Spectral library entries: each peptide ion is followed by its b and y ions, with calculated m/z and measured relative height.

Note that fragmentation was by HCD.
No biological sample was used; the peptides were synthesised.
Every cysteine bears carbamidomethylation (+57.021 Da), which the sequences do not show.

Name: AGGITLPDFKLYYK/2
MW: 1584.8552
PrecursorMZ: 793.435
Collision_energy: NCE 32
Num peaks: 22
129.07 2 b2
147.11 8 y1
186.09 13 b3
299.17 10 b4
310.18 11 y2
400.22 20 b5
473.24 11 y3
513.30 6 b6
537.29 20 y8 2+
586.32 12 y4
593.83 3 y9 2+
644.35 2 y10 2+
714.42 10 y5
729.41 1 y12 2+
757.92 1 y13 2+
861.49 16 y6
976.51 5 y7
1073.57 100 y8
1113.63 3 b11
1186.65 18 y9
1276.69 2 b12
1287.70 25 y10

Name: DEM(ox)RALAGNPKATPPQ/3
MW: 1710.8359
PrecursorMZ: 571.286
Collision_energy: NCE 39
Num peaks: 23
147.08 23 y1
244.13 82 y2
245.08 8 b2
274.61 9 b4 2+
310.13 16 b5 2+
341.18 65 y3
366.67 5 b6 2+
402.19 5 b7 2+
430.70 4 b8 2+
487.72 9 b9 2+
536.25 11 b10 2+
548.21 11 b4
600.30 3 b11 2+
619.25 30 b5
635.81 53 b12 2+
641.36 7 y6
686.34 79 b13 2+
732.33 35 b6
738.41 6 y7
803.37 27 b7
860.39 32 b8
974.44 100 b9
1071.49 3 b10

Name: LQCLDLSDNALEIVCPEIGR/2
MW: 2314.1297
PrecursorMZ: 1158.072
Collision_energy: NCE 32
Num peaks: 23
175.12 8 y1
232.14 23 y2
242.15 33 b2
345.22 19 y3
402.18 43 b3
571.32 82 y5
630.29 13 b5
731.35 100 y6
743.37 5 y13 2+
743.38 5 b6
830.41 52 b7
830.42 52 y7
943.50 46 y8
1072.55 42 y9
1130.51 11 b10
1185.63 34 y10
1256.67 20 y11
1370.71 26 y12
1485.73 18 b13
1485.74 18 y13
1572.77 41 y14
1685.85 14 y15
1800.88 16 y16

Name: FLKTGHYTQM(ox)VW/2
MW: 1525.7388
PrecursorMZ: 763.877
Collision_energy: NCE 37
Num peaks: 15
205.10 100 y1
261.16 49 b2
304.17 42 y2
342.70 8 b6 2+
424.23 40 b7 2+
451.20 7 y3
474.75 30 b8 2+
490.30 23 b4
538.78 65 b9 2+
612.30 21 b10 2+
684.38 62 b6
847.45 36 b7
948.49 19 b8
1076.55 43 b9
1223.59 11 b10

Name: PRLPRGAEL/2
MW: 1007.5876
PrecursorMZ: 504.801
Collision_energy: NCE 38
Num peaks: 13
132.10 33 y1
254.16 55 b2
261.14 3 y2
310.70 31 b5 2+
339.21 8 b6 2+
367.25 19 b3
374.73 8 b7 2+
439.25 38 b8 2+
456.27 22 y8 2+
464.30 3 b4
545.30 10 y5
642.36 100 y6
755.44 94 y7

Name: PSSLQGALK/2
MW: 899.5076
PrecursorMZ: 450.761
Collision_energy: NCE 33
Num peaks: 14
147.11 28 y1
185.09 20 b2
260.20 13 y2
272.12 7 b3
331.23 4 y3
385.21 3 b4
388.26 20 y4
513.27 4 b5
516.31 13 y5
570.29 4 b6
629.40 10 y6
641.33 6 b7
716.43 47 y7
803.46 100 y8

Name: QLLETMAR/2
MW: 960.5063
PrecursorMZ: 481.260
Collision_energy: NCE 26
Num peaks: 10
175.12 8 y1
242.15 16 b2
246.16 10 y2
355.23 6 b3
360.69 8 y6 2+
377.20 16 y3
478.24 77 y4
607.29 79 y5
720.37 100 y6
833.45 9 y7

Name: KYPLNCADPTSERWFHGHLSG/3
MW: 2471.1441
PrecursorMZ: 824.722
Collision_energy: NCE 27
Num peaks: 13
276.16 4 y3
292.17 29 b2
413.21 7 y4
470.24 10 y5
755.86 84 y13 2+
928.91 7 y16 2+
962.44 20 b8
985.93 22 y17 2+
1001.97 10 b16 2+
1030.48 11 b17 2+
1042.47 11 y18 2+
1091.00 100 y19 2+
1172.53 15 y20 2+

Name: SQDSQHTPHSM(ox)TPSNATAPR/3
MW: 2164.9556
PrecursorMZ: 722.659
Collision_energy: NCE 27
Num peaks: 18
216.10 30 b2
331.12 16 b3
407.21 16 y8 2+
509.72 24 b9 2+
626.75 42 b11 2+
677.28 50 b12 2+
683.27 19 b6
691.83 100 y13 2+
716.37 15 y7
742.35 28 y14 2+
784.32 25 b7
810.88 40 y15 2+
813.42 96 y8
874.91 18 y16 2+
914.47 27 y9
918.43 35 y17 2+
975.94 75 y18 2+
1018.43 22 b9